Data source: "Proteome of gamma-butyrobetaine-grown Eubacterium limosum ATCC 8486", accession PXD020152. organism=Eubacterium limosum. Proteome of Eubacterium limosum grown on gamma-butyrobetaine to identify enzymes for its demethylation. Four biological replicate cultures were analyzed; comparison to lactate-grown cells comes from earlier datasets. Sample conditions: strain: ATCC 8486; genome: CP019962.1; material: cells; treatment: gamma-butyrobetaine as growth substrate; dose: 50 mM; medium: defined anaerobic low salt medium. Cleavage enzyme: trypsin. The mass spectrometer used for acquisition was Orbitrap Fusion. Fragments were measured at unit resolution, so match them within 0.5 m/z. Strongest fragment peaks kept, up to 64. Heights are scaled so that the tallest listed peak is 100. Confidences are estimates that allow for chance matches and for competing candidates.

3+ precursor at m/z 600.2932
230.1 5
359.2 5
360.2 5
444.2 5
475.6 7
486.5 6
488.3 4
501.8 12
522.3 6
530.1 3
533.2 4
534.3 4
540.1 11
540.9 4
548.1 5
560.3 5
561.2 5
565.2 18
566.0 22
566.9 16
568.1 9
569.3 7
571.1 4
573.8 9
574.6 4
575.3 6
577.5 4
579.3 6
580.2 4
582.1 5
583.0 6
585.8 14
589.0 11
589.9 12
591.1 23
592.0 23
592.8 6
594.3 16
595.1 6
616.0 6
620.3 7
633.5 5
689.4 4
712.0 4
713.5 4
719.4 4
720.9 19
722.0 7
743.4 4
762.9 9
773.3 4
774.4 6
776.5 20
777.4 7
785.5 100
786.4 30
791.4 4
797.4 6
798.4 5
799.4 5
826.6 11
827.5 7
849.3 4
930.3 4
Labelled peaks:
- 797.4: y7
- 720.9: y12^2+
- 785.5: y13^2+ +E
- 230.1: b2 +TK
- 359.2: b3 +E
- 501.8: b8^2+
- 689.4: b11^2+ +EVF
- 762.9: b12^2+ +F
- 791.4: b13^2+ +G
- 776.5: y13-H2O^2+
- 594.3: precursor-H2O^3+
Call: TKEQERDDEVFFGAK (confidence 0.99)
Modified residues: none; Calculated mass: 1797.8533 Da; Bonds covered: 6 of 14; Observed mass: 1797.858 Da; Residues the ladder does not order: T1-K2, Q4-D8, E9-F11, A14-K15